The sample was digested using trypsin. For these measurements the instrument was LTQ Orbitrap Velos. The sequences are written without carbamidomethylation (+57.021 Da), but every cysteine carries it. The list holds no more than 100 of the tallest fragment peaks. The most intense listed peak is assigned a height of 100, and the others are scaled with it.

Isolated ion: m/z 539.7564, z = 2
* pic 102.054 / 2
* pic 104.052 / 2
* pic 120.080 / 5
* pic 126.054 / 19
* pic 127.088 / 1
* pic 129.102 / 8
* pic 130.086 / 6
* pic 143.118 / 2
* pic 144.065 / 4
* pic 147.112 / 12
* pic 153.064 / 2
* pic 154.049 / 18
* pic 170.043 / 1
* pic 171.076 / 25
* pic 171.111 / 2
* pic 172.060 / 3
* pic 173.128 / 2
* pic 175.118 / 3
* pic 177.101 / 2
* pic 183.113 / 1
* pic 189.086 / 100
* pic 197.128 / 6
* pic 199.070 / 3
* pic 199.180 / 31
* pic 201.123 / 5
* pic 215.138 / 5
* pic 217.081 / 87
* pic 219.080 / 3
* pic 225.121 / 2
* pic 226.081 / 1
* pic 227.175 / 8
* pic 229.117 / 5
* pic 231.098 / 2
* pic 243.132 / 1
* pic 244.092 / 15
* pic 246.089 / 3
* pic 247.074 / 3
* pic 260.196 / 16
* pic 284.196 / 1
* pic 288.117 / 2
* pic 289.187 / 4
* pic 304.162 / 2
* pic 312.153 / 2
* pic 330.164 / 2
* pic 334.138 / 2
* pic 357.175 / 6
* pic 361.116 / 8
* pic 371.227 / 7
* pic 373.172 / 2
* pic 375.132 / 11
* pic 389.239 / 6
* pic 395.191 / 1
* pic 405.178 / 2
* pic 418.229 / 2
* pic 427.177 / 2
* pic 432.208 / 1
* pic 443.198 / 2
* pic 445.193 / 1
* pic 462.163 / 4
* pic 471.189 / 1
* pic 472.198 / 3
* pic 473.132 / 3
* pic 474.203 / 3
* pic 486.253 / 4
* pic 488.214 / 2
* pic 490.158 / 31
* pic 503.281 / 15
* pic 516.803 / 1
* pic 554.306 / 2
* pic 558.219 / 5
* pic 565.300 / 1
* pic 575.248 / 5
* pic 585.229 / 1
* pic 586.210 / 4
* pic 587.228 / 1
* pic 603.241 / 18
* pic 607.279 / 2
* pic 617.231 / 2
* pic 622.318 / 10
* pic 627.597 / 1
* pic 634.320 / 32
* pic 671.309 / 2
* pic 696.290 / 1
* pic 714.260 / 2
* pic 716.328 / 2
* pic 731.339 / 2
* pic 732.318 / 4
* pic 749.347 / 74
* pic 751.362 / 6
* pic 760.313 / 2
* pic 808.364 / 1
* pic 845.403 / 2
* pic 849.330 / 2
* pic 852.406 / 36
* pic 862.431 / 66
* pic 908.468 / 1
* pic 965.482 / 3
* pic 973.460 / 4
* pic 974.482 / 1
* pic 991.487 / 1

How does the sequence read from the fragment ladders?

Neutral precursor mass: 1077.498 Da, from m/z 539.7564 at charge 2+.

y series read C-terminus first; origin at water plus a proton (19.018):
y1 147.112: +128.094 = K
y2 260.196: +113.084 = L/I
y3 389.239: +129.043 = E
y4 503.281: +114.042 = N
y5 634.320: +131.039 = M
y6 749.347: +115.027 = D
y7 862.431: +113.084 = L/I
Subtracting the last y ion from MH+: 216.07 = a gap that fits D + T, or E + S (order open)

b-ion series, N-terminus onward, starting at 1.007 (a proton):
b2 217.081: +216.074 = a gap that fits D + T, or E + S (order open)
b3 330.164: +113.083 = L/I
b4 445.193: +115.029 = D

That gives {216.074}LDMNELK; these steps do not settle the rest. Read L as L or I.

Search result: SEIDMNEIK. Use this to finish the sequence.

SE weighs 216.075, for the gap of 216.074.
Its calculated mass is 1077.501 Da, and the precursor gives 1077.498.

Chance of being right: 99%
Fragment assignments:
imm E	102.05
imm M	104.05
y1-H2O	129.10
y1-NH3	130.09
y1	147.11
a2	189.09
b2-H2O	199.07
int ID-CO	201.12
int EI-CO	215.14
b2	217.08
int DM-CO	219.08
int EI-H2O	225.12
int NE-H2O	226.08
int ID	229.12
int EI	243.13
int NE	244.09
int MN	246.09
int DM	247.07
y2	260.20
b3-H2O	312.15
b3	330.16
int NEI	357.18
int DMN	361.12
y3-H2O	371.23
int MNE	375.13
y3	389.24
b4-H2O	427.18
b4	445.19
int IDMN	474.20
y4-NH3	486.25
int MNEI	488.21
int DMNE	490.16
y4	503.28
b5-H2O	558.22
y5	634.32
y6-H2O	731.34
y6-NH3	732.32
y6	749.35
y7-NH3	845.40
y7	862.43
y8-H2O	973.46